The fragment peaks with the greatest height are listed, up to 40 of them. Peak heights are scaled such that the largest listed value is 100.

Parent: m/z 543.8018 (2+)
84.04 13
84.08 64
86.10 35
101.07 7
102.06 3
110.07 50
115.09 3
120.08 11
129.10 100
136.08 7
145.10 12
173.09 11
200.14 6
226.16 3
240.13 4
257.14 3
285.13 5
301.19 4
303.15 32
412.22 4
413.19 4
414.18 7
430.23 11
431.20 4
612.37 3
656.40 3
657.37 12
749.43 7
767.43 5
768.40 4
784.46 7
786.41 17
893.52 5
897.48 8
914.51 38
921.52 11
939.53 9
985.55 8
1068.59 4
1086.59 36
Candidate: TAKEIIQHF
Match probability: 99%
PTMs: none; Formula: C50H79N13O14; Calculated monoisotopic mass: 1085.5869 Da; Share of listed intensity explained: 75%; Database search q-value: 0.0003; Neutral mass: 1085.589 Da
Fragment assignments: 84.08: imm K-NH3, 110.07: imm H, 914.51: y7+, 1086.59: precursor+, 86.10: imm L/I, 303.15: y2+, 786.41: y6+, 84.04: imm E-H2O, 657.37: y5+, 145.10: a2+, 120.08: imm F, 173.09: b2+, 430.23: b4+, 921.52: b8+, 985.55: y8+, 897.48: y7-NH3+, 101.07: imm Q, 414.18: y3-NH3+, 784.46: b7+, 200.14: int. AK, 893.52: a8+, 767.43: b7-NH3+, 285.13: y2-H2O+, 412.22: b4-H2O+, 431.20: y3+, 413.19: y3-H2O+, 768.40: y6-H2O+, 301.19: b3+, 656.40: b6+, 102.06: imm E

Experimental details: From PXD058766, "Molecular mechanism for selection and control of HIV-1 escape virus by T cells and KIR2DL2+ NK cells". Organisms in this study: Homo sapiens and Human immunodeficiency virus 1. Sample conditions: strain: CD4.221-C*12:02; material: B lymphoblastoid cells; treatment: HIV-1 NL4-3 PolV472A infection; genotype: virus Pol V472A mutant; time: 3 days post infection; extract: HLA class I peptides (W6/32 immunoprecipitation); fraction: even fraction pool. The peptides under study were measured in the absence of a protease digestion step. MS/MS acquired on Q Exactive HF.